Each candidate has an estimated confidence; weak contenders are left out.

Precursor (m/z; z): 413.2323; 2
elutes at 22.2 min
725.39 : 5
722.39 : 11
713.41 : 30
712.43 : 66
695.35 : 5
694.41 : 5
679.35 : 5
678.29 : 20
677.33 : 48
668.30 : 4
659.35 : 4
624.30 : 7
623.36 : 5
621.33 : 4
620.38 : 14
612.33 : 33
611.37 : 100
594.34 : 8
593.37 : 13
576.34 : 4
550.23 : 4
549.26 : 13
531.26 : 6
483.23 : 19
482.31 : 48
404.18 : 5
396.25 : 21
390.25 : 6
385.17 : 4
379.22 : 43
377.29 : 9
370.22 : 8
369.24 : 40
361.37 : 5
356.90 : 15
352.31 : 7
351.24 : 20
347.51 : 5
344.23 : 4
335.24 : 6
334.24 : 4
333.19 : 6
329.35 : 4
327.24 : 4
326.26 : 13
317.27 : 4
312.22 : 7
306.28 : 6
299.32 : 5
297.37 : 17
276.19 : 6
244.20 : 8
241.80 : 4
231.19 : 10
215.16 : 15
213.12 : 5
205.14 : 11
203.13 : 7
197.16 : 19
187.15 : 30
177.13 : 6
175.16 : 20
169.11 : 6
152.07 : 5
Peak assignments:
m/z 175.16: y1
m/z 187.15: a2
m/z 197.16: b2-18
m/z 215.16: b2
m/z 297.37: y5-18^2
m/z 312.22: y2
m/z 326.26: b3-18 or b6^2
m/z 344.23: b3
m/z 351.24: y3-18
m/z 352.31: y3-18 isotope
m/z 356.90: y6^2
m/z 369.24: y3
m/z 370.22: y3 isotope
m/z 482.31: y4
m/z 483.23: y4 isotope
m/z 593.37: y5-18
m/z 611.37: y5
m/z 612.33: y5 isotope
m/z 623.36: a6
m/z 694.41: y6-18
m/z 695.35: y6-17
m/z 712.43: y6
m/z 713.41: y6 isotope
Likeliest peptide: LTEIGHR
Certainty: 99%
Competing matches: none found
Chemical formula: C35H60N12O11 | Calculated mass: 824.4505 Da | Precursor error: -0.5 ppm | Intensity explained: 60% | Cleavages seen: 6 of 6 | Stretches of unproven order: none

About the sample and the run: An anaerobic enrichment culture dominated by Acetobacterium wieringae (with a minor Comamonas sp.) was grown on H2/bicarbonate with or without isoprene to find proteins involved in isoprene reduction to methylbutene. Label-free comparative metaproteomics of replicate cultures from both conditions was combined with metagenome-assembled genomes. Conditions of this sample: organism: enrichment culture (Acetobacterium wieringae and Comamonas sp.); material: cells; medium: H2/bicarbonate minimal medium; treatment: no isoprene; time: 10 days. The digestion used trypsin. Instrument: Orbitrap Fusion Lumos; fragmentation: HCD. Fragments were measured at unit resolution, so match them within 0.5 m/z.